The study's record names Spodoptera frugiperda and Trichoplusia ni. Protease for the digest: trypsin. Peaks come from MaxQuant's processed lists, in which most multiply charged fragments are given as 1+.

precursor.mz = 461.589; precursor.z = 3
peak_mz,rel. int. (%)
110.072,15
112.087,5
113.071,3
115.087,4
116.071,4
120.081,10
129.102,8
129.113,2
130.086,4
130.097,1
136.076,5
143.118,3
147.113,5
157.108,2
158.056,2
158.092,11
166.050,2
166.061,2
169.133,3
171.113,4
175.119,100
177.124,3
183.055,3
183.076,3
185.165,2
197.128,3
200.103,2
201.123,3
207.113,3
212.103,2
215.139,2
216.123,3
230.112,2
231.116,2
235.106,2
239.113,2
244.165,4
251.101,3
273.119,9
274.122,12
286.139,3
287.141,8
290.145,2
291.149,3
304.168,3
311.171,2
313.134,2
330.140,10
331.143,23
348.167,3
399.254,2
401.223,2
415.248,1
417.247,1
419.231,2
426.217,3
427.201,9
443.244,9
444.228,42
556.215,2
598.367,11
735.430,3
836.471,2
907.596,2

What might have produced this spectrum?
AQSFITHPVGGIR (0.95)

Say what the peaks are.
immonium H = 110.072 | immonium R-NH3 = 112.087 | immonium F = 120.081 | immonium R = 129.113 | internal GI-CO = 143.118 | y1-H2O = 157.108 | y1-NH3 = 158.092 | internal PV-CO = 169.133 | internal GI = 171.113 | y1 = 175.119 | b2-NH3 = 183.076 | internal PV = 197.128 | b2 = 200.103 | internal SF-CO = 207.113 | internal IT = 215.139 | internal SF = 235.106 | internal TH = 239.113 | b3 = 287.141 | internal PVGG = 311.171 | y6 = 598.367 | y7 = 735.430 | y8 = 836.471

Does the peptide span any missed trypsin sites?
The peptide contains none.

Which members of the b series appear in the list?
b2 and b3.

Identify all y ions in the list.
y1, y6, y7 and y8.